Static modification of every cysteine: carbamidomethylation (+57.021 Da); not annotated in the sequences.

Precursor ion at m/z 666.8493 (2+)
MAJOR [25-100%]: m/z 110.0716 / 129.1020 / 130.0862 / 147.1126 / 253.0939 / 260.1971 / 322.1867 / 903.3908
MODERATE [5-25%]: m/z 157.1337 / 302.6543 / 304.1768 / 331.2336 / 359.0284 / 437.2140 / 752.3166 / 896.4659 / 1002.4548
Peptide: AIHDHEEAVALK
Certainty: near certain
Modifications: none
Formula: C58H93N17O19
Bond coverage: 6 of 11
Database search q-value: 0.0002
From protein: Large ribosomal subunit protein bL9 (rplI, A0A147F0S4)
Position in protein: 59-70
Observed mass: 1331.684 Da
Order not shown by the fragments: A1-H3, H5-A8
Fragment matches:
Imm-H: 110.0716
y1-H2O: 129.1020
y1-NH3: 130.0862
y1: 147.1126
a2: 157.1337
internal HD: 253.0939
y2: 260.1971
b3-H2O: 304.1768
b3: 322.1867
y3: 331.2336
b4: 437.2140
b8: 903.3908
b9: 1002.4548

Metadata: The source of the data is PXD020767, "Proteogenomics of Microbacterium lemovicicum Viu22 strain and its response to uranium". Sample organism: Microbacterium sp. LEw-1055. The sample: strain: Viu22. Protease for the digest: trypsin. Analysis was carried out on Q Exactive HF.